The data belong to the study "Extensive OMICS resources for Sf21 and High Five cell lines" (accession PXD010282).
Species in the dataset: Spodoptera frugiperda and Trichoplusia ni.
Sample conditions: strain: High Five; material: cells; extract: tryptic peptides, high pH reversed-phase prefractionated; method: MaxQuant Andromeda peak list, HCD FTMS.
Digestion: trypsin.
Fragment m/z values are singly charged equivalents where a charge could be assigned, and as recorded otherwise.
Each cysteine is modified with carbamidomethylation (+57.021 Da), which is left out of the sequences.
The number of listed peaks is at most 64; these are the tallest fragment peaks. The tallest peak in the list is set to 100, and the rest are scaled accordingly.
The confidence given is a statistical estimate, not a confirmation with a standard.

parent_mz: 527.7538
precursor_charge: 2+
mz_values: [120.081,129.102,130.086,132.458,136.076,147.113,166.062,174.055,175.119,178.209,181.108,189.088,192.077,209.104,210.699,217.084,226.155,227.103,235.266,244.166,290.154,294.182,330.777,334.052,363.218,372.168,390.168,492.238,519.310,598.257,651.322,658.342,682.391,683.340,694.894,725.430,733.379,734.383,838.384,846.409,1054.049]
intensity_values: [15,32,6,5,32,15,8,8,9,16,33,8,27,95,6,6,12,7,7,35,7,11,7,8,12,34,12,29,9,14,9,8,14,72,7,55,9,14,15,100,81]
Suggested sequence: AHYPEYFK (confident, 99%)
Calculated mass: 1053.4920 Da
Backbone bonds with an ion: 6 of 7
Source protein: NADH dehydrogenase [ubiquinone] 1 beta subcomplex subunit 9 (LOC113494176, A0A7E5VIU1)
Location: 111-118
Organism: Trichoplusia ni
Measured neutral mass: 1053.493 Da
Order taken from the database: P4-E5
Peak annotations: 147.11 is y1; 294.18 is y2; 683.34 is y5; 846.41 is y6; 492.24 is y7^2; 209.10 is b2; 372.17 is b3; 598.26 is b5; 129.10 is y1-H2O; 130.09 is y1-NH3; 181.11 is a2; 227.10 is int PE; 390.17 is int YPE; 120.08 is Imm-F; 136.08 is Imm-Y